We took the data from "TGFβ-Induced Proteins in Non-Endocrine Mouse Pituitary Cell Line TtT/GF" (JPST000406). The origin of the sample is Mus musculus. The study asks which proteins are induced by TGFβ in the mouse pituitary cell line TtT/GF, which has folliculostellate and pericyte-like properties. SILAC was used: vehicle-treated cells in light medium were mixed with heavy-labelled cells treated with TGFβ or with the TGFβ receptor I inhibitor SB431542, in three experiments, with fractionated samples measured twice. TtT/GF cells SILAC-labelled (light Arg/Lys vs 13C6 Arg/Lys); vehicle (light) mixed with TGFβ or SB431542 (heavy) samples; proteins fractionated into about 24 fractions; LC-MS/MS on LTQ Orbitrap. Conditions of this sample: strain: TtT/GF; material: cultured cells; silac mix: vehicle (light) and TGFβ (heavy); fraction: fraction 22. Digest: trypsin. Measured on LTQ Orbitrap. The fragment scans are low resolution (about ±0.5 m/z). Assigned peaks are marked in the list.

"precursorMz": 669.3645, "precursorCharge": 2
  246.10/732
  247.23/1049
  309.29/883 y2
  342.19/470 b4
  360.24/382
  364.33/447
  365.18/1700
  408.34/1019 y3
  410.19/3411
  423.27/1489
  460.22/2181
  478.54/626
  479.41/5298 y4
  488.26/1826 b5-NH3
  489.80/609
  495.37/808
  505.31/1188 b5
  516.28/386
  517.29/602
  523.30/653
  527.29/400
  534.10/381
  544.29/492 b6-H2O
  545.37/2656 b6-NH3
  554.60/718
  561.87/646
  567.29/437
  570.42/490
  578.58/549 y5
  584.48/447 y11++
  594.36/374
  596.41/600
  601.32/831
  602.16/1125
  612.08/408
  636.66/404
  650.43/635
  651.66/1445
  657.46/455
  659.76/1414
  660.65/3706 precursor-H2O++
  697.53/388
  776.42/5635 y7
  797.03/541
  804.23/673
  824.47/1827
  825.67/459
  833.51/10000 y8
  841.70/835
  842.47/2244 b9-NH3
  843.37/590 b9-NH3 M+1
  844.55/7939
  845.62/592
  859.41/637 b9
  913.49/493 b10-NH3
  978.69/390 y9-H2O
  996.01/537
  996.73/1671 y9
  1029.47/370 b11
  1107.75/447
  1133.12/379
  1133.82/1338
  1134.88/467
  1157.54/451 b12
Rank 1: LGGNYGPTVAVQR[+6.0201] - 99%
PTMs: a heavy SILAC label on R13 | Calculated monoisotopic mass: 1336.7195 Da | Matched intensity: 49% | Cleavages seen: 9 of 12 | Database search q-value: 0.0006 | Protein match: Branched-chain-amino-acid aminotransferase, mitochondrial (Bcat2, O35855) | Observed mass: 1336.714 Da | Order taken from the database: L1-G2, G3-N4, P7-T8